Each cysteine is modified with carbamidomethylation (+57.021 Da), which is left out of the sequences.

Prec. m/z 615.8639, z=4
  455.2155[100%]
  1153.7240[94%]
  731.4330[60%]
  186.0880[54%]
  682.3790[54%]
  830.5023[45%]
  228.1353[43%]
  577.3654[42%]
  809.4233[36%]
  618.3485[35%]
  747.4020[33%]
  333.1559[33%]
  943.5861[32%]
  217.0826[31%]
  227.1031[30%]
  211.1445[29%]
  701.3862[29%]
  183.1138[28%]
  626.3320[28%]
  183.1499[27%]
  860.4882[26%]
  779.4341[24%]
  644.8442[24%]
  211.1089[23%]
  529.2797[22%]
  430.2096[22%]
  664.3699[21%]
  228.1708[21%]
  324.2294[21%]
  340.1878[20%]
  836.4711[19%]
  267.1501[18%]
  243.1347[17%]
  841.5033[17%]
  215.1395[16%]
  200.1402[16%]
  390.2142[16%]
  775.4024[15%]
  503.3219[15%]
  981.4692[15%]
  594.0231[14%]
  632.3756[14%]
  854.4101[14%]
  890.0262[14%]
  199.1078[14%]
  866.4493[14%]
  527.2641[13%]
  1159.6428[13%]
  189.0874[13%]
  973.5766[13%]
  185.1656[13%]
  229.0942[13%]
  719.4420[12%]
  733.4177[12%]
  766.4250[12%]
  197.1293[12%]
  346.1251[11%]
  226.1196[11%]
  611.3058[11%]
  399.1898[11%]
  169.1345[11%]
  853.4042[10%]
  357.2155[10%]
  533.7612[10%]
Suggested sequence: VKPELDPPFGQVPLLVIDDKIK
Probability: 90%
Runners-up: none found
Monoisotopic mass: 2459.4039 Da; Precursor error: +9.2 ppm; Share of listed intensity explained: 51%; Protein match: Glutathione transferase (NEMVEDRAFT_v1g113255, A7SCI4); Organism: Nematostella vectensis; Precursor neutral mass: 2459.426 Da; Residues whose order the peaks leave open: V1-K2, P3-D6, P8-F9, G10-V12, P13-L14, D19-K22
Labelled peaks: b(2)-NH3 211.14 | b(2) 228.17 | int(PLL) 324.23 | int(FGQ) 333.16 | int(PEL) 340.19 | y(6)-H2O++ 357.22 | int(PFGQ) 430.21 | int(PELD) 455.22 | y(4) 503.32 | int(PPFGQ) 527.26 | int(PFGQV) 529.28 | y(10)++ 577.37 | y(5) 618.35 | int(PPFGQV) 626.33 | b(6)-H2O 664.37 | b(6) 682.38 | y(13)++ 719.44 | y(6) 731.43 | b(7) 779.43 | y(7) 830.50 | y(15)++ 841.50 | y(16)++ 890.03 | y(8) 943.59 | y(10) 1153.72

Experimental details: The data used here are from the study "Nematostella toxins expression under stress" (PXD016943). The origin of the sample is Nematostella vectensis. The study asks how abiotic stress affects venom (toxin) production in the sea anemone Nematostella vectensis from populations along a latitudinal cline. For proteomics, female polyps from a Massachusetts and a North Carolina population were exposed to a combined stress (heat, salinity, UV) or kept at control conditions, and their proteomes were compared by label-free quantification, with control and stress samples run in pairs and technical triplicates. Sample details: material: whole polyps (3 females pooled); strain: North Carolina population; treatment: control (20 °C, normal conditions). Digestion: trypsin. MS instrument: Q Exactive | fragmentation: HCD.